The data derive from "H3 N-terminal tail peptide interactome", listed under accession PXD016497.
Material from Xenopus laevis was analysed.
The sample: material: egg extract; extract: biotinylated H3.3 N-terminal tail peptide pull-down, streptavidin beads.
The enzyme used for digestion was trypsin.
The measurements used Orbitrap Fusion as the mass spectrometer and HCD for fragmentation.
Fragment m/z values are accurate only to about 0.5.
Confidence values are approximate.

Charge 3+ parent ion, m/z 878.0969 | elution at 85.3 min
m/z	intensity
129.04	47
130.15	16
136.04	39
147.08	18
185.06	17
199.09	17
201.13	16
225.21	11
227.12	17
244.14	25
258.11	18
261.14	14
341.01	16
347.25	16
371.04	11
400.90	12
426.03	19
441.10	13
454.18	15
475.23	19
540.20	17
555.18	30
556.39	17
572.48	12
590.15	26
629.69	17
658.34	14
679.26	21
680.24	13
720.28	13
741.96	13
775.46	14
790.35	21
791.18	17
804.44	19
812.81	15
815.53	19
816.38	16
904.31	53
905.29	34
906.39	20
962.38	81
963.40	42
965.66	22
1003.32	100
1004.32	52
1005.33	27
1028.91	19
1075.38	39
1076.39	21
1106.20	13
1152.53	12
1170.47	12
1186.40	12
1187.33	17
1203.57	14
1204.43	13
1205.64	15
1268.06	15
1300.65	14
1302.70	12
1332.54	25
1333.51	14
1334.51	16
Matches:
- VGEMRSDEVPSLGAELGDSIDGASLK 99%
Mods: none | Calculated mass: 2631.2698 Da | Share of listed intensity explained: 51% | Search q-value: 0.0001 | Precursor neutral mass: 2631.269 Da | Order taken from the database: V1-E8, P10-L12, A14-E15, G17-D18, G22-A23, S24-L25
Peak labels: 129.04: a(2) or y(1)-H2O | 147.08: y(1) | 258.11: a(3) | 347.25: y(3) | 475.23: y(5) | 555.18: b(5)-H2O | 590.15: y(6) | 679.26: b(13)++ | 790.35: y(8) | 815.53: y(17)++ | 904.31: b(8) | 962.38: y(10) | 963.40: y(10) M+1 | 965.66: b(19)++ | 1003.32: b(9) | 1004.32: b(9) M+1 | 1075.38: y(11) | 1076.39: y(11) M+1 | 1187.33: b(11) or b(24)++ | 1300.65: b(12) | 1332.54: y(14) | 1333.51: y(14) M+1